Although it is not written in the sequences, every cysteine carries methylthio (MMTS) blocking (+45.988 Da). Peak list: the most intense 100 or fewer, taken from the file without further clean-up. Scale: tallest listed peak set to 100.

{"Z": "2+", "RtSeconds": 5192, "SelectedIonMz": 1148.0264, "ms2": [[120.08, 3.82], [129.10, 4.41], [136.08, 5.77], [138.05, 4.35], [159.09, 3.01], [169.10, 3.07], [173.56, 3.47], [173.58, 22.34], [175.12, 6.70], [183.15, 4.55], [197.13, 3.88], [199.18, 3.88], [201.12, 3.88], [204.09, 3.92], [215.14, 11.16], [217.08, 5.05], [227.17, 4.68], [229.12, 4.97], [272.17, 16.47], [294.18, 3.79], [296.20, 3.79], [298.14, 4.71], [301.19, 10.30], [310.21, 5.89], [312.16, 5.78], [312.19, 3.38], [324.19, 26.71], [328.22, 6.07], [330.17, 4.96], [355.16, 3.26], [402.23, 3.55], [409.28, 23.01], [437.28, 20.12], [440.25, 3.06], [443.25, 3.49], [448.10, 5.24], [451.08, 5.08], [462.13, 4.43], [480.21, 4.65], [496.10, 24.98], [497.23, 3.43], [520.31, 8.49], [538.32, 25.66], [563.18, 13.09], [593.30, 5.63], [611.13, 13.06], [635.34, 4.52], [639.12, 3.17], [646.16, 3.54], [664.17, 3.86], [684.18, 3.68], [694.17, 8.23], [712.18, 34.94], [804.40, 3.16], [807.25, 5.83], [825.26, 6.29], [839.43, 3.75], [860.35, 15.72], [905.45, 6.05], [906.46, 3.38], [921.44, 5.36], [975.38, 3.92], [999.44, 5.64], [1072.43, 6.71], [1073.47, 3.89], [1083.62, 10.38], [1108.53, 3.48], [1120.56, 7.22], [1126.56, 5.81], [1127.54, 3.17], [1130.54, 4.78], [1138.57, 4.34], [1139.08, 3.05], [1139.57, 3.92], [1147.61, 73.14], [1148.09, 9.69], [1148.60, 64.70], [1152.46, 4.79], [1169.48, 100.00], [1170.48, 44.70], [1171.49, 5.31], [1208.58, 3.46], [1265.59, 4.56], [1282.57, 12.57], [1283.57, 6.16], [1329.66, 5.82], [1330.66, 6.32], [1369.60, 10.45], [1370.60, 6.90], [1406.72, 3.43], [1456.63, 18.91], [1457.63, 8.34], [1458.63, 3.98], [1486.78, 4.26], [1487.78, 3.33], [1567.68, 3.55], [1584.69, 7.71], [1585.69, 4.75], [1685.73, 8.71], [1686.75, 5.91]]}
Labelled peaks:
- y1 +R, 175.12
- y6, 860.35
- y7 +D, 975.38
- y8 +P, 1072.43
- y9 +P, 1169.48
- y10 +L, 1282.57
- y11 +S, 1369.60
- y12 +S, 1456.63
- y13 +Q, 1584.69
- y14 +T, 1685.73
- b2 +LD, 229.12
- b5 +GNP, 497.23
- b8 +LTQ, 839.43
- b11 +SSL, 1126.56
- y9-NH3, 1152.46
- y13-NH3, 1567.68
- b5-NH3, 480.21
- b6-NH3, 593.30
- a2, 201.12
- PLT-H2O internal, 294.18
- PLT internal, 312.19
- PLTQ internal, 440.25
- immonium Y, 136.08
- y9 isotope, 1170.48
- y9 2nd isotope, 1171.49
- y10 isotope, 1283.57
- y11 isotope, 1370.60
- y12 isotope, 1457.63
- y12 2nd isotope, 1458.63
- y13 isotope, 1585.69
- y14 isotope, 1686.75
Top hit: LDGNPLTQSSLPPDMYECLR - near certain, 99%
Matched intensity: 34%
Cleavages seen: 12 of 19
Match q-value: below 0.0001
From protein: Lumican (Lum, P51885)
Position in protein: 311-330
Protein's organism: Mus musculus
Measured neutral mass: 2294.038 Da
Residues the ladder does not order: L1-D2, G3-P5, M15-L19

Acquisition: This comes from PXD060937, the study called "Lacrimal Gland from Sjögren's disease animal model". In terms of species, the sample is from Mus musculus. Conditions of this sample: material: lacrimal gland; strain: BALB/c; health: healthy control; time: 38 weeks of age; extract: urea lysate, S-Trap tryptic digest. Proteins were cut into peptides with trypsin. Instrument = Orbitrap Fusion ETD; fragmentation = HCD.